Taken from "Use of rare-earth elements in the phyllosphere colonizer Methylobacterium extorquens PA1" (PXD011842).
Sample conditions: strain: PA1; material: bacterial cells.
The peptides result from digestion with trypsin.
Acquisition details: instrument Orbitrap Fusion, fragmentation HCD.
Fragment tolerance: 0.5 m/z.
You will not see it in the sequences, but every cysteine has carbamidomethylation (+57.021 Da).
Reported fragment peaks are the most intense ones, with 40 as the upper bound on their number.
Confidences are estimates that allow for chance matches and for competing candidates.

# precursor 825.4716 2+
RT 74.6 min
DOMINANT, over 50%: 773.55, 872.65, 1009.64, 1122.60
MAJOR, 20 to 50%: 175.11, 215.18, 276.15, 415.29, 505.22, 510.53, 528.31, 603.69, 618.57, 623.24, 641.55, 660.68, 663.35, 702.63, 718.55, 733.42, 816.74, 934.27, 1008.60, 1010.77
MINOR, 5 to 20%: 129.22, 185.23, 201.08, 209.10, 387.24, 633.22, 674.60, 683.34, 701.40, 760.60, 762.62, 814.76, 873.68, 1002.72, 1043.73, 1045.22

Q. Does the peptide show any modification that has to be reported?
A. Nope.

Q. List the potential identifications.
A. TLAELIHVAVTQAQR
Certainty: almost certain

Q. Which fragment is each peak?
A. 175.11 [y1+], 603.69 [y5+], 702.63 [y6+], 773.55 [y7+], 872.65 [y8+], 1009.64 [y9+], 505.22 [y9++], 1122.60 [y10+], 618.57 [y11++], 683.34 [y12++], 718.55 [y13++], 215.18 [b2+], 415.29 [b4+], 528.31 [b5+], 641.55 [b6+], 510.53 [b5-H2O+], 760.60 [b7-H2O+], 387.24 [a4+ or y7++], 816.74 [p-H2O++], 873.68 [y8+ 13C], 1010.77 [y9+ 13C]

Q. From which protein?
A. Two component transcriptional regulator (mxcE, A0A2N9AJF2), residues 213 to 227; the same sequence is also encoded elsewhere (other genes: 1).